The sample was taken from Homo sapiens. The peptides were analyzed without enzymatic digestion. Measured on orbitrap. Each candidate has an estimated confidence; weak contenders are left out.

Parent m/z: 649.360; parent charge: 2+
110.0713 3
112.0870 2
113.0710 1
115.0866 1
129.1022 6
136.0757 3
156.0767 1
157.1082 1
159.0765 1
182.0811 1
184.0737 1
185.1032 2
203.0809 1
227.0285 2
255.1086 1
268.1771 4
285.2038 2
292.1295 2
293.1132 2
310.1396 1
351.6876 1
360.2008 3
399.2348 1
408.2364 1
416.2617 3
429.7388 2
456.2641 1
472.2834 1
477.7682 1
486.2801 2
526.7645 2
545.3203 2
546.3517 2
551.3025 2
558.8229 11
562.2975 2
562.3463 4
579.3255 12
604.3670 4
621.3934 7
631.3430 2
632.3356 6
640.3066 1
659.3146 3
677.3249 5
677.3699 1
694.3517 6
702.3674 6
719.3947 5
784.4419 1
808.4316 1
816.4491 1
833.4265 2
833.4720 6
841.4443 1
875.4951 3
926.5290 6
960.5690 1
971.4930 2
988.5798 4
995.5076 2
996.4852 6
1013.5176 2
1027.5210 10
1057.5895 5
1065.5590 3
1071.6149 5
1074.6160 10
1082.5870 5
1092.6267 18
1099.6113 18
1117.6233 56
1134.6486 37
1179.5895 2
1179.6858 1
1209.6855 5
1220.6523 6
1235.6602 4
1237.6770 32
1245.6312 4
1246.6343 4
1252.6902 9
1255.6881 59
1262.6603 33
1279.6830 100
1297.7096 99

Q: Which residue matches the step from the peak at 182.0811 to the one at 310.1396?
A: The peaks are 128.0585 apart, matching glutamine (Q) with residue mass 128.0586.

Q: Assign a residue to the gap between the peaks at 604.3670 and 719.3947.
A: The peaks are 115.0277 apart, matching aspartate (D) with residue mass 115.0269.

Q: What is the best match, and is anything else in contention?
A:
#1 KRYRDRLQY | 99%

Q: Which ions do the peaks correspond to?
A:
- imm R-NH3, 112.0870
- imm Y, 136.0757
- y1, 182.0811
- b2-NH3, 268.1771
- b2, 285.2038
- y2-H2O, 292.1295
- y2-NH3, 293.1132
- y2, 310.1396
- b5-NH3++, 351.6876
- b5++, 360.2008
- b6-NH3++, 429.7388
- b7-NH3++, 486.2801
- b8++, 558.8229
- y4-NH3, 562.2975
- y4, 579.3255
- b4, 604.3670
- y5-NH3, 677.3249
- y5, 694.3517
- b5-NH3, 702.3674
- b5, 719.3947
- y6-NH3, 833.4265
- b6, 875.4951
- b7, 988.5798
- y7-H2O, 995.5076
- y7-NH3, 996.4852
- y7, 1013.5176
- b8-NH3, 1099.6113
- parent, 1297.7096

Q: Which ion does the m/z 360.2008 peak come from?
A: What appears at m/z 360.2008 is b5++, namely the first 5 residues (KRYRD), charge 2+.